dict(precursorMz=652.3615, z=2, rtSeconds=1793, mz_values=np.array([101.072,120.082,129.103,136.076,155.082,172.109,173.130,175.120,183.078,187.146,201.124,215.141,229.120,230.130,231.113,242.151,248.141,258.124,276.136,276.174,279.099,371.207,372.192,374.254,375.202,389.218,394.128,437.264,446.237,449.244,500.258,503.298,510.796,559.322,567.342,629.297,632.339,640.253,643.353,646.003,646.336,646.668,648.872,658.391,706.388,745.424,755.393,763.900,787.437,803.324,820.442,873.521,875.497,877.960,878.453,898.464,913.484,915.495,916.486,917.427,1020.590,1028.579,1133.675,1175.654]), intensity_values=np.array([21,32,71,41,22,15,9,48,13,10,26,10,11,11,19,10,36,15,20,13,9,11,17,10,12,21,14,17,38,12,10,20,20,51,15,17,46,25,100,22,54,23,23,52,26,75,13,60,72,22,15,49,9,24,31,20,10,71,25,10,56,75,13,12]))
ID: QFLQEVIAAER (very high, 99%)
PTMs: none
Chemical formula: C58H94N16O18
Monoisotopic mass: 1302.6932 Da
Share of listed intensity explained: 45%
Backbone bonds with an ion: 9 of 10
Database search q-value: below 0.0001
Source protein: Small ribosomal subunit biogenesis GTPase RsgA (rsgA, A0A8S0X0T0)
Species: Acididesulfobacillus acetoxydans
Precursor neutral mass: 1302.708 Da
Order not shown by the fragments: A9-E10
Ion assignments: a1 101.072, Imm-F 120.082, y1 175.120, int EV-CO 201.124, int EV 229.120, int LQ 242.151, a2 248.141, b2-H2O 258.124, b2 276.136, b3-H2O 371.207, b3-NH3 372.192, y3 375.202, b3 389.218, y4 446.237, y8-H2O^2 449.244, b4-NH3 500.258, y5 559.322, b5-NH3 629.297, parent-H2O^2 643.353, y6 658.391, y7 787.437, y8-NH3 898.464, y8 915.495, y9 1028.579, y10 1175.654
Likely co-fragmented peptide: QADLDDYLFKLEEAKR (3+, m/z 652.01): y3 374.254, y4 503.298, y5 632.339, y6 745.424, y7 873.521, y8 1020.590, y9 1133.675

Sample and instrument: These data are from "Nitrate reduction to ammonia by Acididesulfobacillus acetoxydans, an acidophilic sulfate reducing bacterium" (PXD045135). The sample under study is from Acididesulfobacillus acetoxydans. Conditions of this sample: strain: DSM 29876; material: cells; medium: anoxic basal medium with glycerol and yeast extract; time: mid-exponential phase; treatment: nitrate as electron acceptor (20 mM nitrate). Enzyme: trypsin. Note that the data were acquired on Orbitrap Exploris 480 with HCD fragmentation.